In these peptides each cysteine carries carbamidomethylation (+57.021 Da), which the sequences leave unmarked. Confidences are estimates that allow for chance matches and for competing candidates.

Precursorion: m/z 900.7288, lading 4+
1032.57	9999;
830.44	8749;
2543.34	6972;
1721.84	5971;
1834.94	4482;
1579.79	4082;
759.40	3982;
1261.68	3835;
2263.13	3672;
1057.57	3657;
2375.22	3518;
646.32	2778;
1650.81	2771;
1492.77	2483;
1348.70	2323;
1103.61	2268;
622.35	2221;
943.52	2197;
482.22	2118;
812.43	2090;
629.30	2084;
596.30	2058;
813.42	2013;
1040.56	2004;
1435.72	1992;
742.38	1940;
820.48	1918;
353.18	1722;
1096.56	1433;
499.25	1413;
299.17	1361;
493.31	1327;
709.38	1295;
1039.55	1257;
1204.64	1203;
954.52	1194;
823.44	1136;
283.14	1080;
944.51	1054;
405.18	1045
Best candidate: QIQEFIALNPALANELLAASGSSGTAPDVVEAFKK (confidence 0.99)
Elemental formula: C161H259N41O52; Theoretical neutral mass: 3598.8883 Da; Explained intensity: 91%; Backbone bonds with an ion: 21 of 34; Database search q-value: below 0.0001; Protein match: Glycylpeptide N-tetradecanoyltransferase (SMACR_07452, A0A8S8ZCQ8); Protein positions: 102-136; Residues whose order the peaks leave open: Q1-E4, P10-A11, L12-L16, P27-D28, A32-K35
Assignments: {"int(NPA)": 283.14, "int(ALN)": 299.17, "b3-NH3": 353.18, "int(QEF)": 405.18, "b4-NH3": 482.22, "y4": 493.31, "b4": 499.25, "int(PALANE)": 596.30, "y5": 622.35, "b5-NH3": 629.30, "b5": 646.32, "y14-H2O++": 709.38, "b6-NH3": 742.38, "b6": 759.40, "b7-H2O": 812.43, "b7-NH3": 813.42, "y7": 820.48, "b7": 830.44, "b8": 943.52, "y9": 1032.57, "b9-H2O": 1039.55, "b9": 1057.57, "y10": 1103.61, "y11": 1204.64, "y12": 1261.68, "y13": 1348.70, "y14": 1435.72, "y15": 1492.77, "y16": 1579.79, "y17": 1650.81, "y18": 1721.84, "y19": 1834.94, "y24": 2375.22, "y26": 2543.34}

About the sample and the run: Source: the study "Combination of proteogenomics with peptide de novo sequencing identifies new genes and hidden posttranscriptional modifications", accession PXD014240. The sample was obtained from Sordaria macrospora. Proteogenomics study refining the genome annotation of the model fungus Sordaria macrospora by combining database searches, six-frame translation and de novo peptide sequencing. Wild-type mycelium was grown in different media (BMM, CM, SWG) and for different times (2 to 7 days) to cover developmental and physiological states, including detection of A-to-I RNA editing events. Conditions of this sample: strain: R19027 (wild type); genotype: wild type; genome: PRJNA391581; material: mycelium; time: 7 days; medium: BMM liquid medium; method: trypsin digestion, pH 8. The protease used was trypsin.